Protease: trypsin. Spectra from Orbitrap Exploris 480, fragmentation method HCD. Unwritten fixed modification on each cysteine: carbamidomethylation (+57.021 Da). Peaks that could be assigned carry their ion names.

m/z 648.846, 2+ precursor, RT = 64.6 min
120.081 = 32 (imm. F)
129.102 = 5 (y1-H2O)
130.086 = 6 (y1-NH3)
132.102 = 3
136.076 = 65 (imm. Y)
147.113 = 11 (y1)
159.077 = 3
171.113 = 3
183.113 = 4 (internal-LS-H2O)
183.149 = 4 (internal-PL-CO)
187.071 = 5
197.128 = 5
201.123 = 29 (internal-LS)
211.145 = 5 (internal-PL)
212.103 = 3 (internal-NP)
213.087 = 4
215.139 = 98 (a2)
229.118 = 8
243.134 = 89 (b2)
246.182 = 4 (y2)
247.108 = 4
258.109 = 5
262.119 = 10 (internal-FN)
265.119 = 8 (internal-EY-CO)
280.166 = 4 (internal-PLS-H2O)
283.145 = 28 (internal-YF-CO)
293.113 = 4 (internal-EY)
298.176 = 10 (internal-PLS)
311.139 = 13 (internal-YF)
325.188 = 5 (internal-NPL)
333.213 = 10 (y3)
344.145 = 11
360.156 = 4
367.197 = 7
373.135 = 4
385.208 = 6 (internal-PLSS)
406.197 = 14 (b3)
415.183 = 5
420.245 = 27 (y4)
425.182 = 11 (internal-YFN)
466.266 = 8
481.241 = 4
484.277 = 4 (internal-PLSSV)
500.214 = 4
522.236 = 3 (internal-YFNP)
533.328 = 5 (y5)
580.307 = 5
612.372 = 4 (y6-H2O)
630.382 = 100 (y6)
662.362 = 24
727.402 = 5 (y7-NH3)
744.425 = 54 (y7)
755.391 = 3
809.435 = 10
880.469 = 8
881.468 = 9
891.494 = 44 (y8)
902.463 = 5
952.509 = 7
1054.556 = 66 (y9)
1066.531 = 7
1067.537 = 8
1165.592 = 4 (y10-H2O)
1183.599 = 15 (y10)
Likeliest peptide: LEYFNPLSSVK, secure
Elemental formula: C61H93N13O18
Monoisotopic mass: 1295.6762 Da
Explained intensity: 82%
Cleavages seen: 10 of 10
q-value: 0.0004
Stretches of unproven order: none
Likely interfering peptide: DIDAAFPATFAR/2 at m/z 647.83, with b2 229.118, b3 344.145, b4 415.183, y6 662.362, y7 809.435, y8 880.469, y10 1066.531